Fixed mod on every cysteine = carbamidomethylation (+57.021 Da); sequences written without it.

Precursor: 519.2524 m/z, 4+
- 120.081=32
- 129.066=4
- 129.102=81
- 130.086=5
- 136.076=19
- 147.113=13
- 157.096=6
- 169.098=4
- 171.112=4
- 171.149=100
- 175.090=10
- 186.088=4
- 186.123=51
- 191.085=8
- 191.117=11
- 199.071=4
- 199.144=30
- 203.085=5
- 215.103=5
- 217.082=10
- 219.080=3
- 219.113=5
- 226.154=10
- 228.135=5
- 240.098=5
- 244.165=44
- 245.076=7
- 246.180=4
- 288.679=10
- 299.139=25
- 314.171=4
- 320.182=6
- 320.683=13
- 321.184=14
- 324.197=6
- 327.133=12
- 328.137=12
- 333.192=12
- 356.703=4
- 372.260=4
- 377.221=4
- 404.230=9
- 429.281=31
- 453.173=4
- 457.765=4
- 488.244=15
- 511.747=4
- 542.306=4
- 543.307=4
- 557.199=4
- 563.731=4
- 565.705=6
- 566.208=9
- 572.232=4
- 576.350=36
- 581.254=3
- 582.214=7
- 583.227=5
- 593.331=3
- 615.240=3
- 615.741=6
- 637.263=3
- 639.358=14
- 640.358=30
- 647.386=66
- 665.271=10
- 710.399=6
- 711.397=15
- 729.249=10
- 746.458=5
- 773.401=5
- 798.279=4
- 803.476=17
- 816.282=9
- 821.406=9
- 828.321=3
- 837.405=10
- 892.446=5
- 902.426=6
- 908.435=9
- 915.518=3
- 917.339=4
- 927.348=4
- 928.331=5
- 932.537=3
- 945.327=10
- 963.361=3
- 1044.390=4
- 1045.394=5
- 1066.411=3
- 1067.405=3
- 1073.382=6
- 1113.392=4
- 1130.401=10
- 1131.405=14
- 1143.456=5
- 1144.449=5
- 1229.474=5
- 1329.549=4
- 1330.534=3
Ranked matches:
#1 VVDEAHEM[+15.9949]SEQGVAFGKPK, very strong
Mods: oxidation on M8; Elemental formula: C89H140N24O31S; Calculated monoisotopic mass: 2072.9837 Da; Precursor error: -1.5 ppm; Matched intensity: 48%; Bond coverage: 11 of 18; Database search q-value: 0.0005; Protein's organism: Legionella pneumophila; Neutral mass: 2072.980 Da; Residues the ladder does not order: E4-E10
Marked peaks: 120.081 [immonium F], 129.102 [y1-H2O], 130.086 [y1-NH3], 147.113 [y1], 171.149 [a2], 199.144 [b2], 226.154 [y2-H2O], 228.135 [internal-GVA], 244.165 [y2], 288.679 [y5++], 314.171 [b3], 324.197 [y6++], 333.192 [internal-FGK], 372.260 [y3], 404.230 [internal-AFGK], 429.281 [y4], 453.173 [internal-DEAH], 572.232 [b10++], 576.350 [y5], 647.386 [y6], 746.458 [y7], 803.476 [y8], 1143.456 [b10], 1144.449 [b10 isotope]

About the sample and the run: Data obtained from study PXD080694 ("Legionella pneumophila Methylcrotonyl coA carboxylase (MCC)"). Species in the dataset: Legionella pneumophila subsp. pneumophila and Legionella pneumophila subsp. pneumophila str. Philadelphia 1. Sample conditions: strain: Philadelphia 1 (ATCC 33152); extract: StrepXT affinity purification, SDS-PAGE gel band. Peptides were generated by digestion with trypsin. Instrument of acquisition: Orbitrap Exploris 240.